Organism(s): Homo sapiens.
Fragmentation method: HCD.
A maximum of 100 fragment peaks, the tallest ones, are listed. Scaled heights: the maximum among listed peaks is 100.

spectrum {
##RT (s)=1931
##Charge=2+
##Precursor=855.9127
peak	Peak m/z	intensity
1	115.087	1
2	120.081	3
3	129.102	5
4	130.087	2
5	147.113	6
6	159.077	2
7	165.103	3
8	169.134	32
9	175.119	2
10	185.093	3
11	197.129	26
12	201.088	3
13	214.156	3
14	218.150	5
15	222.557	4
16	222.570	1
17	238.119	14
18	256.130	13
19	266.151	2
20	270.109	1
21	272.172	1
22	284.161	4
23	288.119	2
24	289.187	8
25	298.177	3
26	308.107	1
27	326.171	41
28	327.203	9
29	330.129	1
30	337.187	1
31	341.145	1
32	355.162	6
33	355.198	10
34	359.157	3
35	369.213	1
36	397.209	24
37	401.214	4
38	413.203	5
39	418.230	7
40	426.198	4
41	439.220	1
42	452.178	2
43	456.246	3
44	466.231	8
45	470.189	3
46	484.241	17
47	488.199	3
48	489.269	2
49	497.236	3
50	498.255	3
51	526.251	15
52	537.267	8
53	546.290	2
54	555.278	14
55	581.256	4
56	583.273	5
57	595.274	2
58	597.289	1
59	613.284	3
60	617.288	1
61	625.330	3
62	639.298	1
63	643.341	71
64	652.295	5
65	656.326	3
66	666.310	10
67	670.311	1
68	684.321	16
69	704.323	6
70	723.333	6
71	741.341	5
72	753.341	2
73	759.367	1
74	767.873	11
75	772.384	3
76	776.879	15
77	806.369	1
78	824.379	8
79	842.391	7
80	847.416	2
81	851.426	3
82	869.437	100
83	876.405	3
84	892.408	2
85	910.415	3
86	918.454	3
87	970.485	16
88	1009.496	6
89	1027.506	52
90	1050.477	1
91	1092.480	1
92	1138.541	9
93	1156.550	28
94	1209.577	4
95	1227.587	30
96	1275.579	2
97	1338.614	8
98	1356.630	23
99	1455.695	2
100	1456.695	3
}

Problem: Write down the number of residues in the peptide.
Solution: 18 residues long.

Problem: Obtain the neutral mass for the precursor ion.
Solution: First m/z − 1.00728, then × 2: 1709.811 Da.

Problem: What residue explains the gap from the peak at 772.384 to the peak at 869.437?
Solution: Gap of 97.053 observed, consistent with residue mass 97.053 for proline (P).

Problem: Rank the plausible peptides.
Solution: {"ASPVEAEGTPEPGAEAAK": "secure"}

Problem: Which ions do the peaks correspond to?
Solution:
129.102,y1-H2O
130.087,y1-NH3
147.113,y1
159.077,b2
169.134,int. PV-CO
185.093,int. SP
197.129,int. PV
201.088,int. EA
218.150,y2
238.119,b3-H2O
256.130,b3
266.151,int. SPV-H2O
270.109,int. EGT-H2O
284.161,int. SPV
288.119,int. EGT
289.187,y3
326.171,int. PVE
327.203,a4
330.129,int. EAE
337.187,b4-H2O
355.162,int. EPGA
355.198,b4
359.157,int. AEGT
397.209,int. PVEA
413.203,int. SPVE
418.230,y4
426.198,int. PGAEA
456.246,a5
466.231,b5-H2O
484.241,b5
489.269,y5
497.236,int. PGAEAA
526.251,int. PVEAE
537.267,b6-H2O
546.290,y6
555.278,b6
581.256,int. PEPGAE
583.273,int. PVEAEG
625.330,y7-H2O
643.341,y7
656.326,a7
666.310,b7-H2O
670.311,y14-NH3²⁺
684.321,b7
723.333,b8-H2O
741.341,b8
767.873,y16-H2O²⁺
772.384,y8
776.879,y16²⁺
824.379,b9-H2O
842.391,b9
851.426,y9-H2O
869.437,y9
970.485,y10
1009.496,y11-H2O
1027.506,y11
1050.477,b11-H2O
1138.541,y12-H2O
1156.550,y12
1209.577,y13-H2O
1227.587,y13
1275.579,b14-H2O
1338.614,y14-H2O
1356.630,y14
1455.695,y15
1456.695,y15 13C